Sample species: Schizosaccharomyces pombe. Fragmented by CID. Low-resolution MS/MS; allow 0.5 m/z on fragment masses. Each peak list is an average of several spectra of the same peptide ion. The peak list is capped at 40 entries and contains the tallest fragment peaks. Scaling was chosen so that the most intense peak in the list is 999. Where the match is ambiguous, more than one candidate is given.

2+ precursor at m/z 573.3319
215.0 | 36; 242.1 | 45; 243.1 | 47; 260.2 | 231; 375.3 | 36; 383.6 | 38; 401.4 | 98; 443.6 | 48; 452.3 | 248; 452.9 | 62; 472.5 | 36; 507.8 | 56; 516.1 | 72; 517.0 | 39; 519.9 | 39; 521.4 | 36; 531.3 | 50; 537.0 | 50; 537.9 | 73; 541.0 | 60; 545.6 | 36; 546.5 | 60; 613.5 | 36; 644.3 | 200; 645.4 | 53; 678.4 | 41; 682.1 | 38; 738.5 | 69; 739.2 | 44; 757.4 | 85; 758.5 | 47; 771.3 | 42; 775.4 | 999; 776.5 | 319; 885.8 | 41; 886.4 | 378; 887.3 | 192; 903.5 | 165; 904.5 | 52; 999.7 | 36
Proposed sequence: IEKPFGVDLK
Match confidence: 99%
Alternative assignments: none in contention
Chemical formula: C54H88N12O15 | Bonds covered: 6 of 9 | Protein match: Glucose-6-phosphate 1-dehydrogenase (zwf1, O00091) | Position in protein: 153-162 | Organism: Schizosaccharomyces pombe | Residues the ladder does not order: I1-E2, G6-V7, L9-K10
Fragment assignments:
215.0 | 36 unassigned; 242.1 | 45 y2-H2O; 243.1 | 47 unassigned; 260.2 | 231 y2; 375.3 | 36 y3; 383.6 | 38 unassigned; 401.4 | 98 unassigned; 443.6 | 48 unassigned; 452.3 | 248 y8++; 452.9 | 62 unassigned; 472.5 | 36 unassigned; 507.8 | 56 unassigned; 516.1 | 72 unassigned; 517.0 | 39 unassigned; 519.9 | 39 unassigned; 521.4 | 36 unassigned; 531.3 | 50 y5; 537.0 | 50 unassigned; 537.9 | 73 unassigned; 541.0 | 60 unassigned; 545.6 | 36 unassigned; 546.5 | 60 unassigned; 613.5 | 36 unassigned; 644.3 | 200 a6; 645.4 | 53 unassigned; 678.4 | 41 y6; 682.1 | 38 unassigned; 738.5 | 69 unassigned; 739.2 | 44 unassigned; 757.4 | 85 y7-H2O; 758.5 | 47 y7-H2O M+1; 771.3 | 42 b7; 775.4 | 999 y7; 776.5 | 319 y7 M+1; 885.8 | 41 unassigned; 886.4 | 378 b8; 887.3 | 192 b8 M+1; 903.5 | 165 y8; 904.5 | 52 y8 M+1; 999.7 | 36 unassigned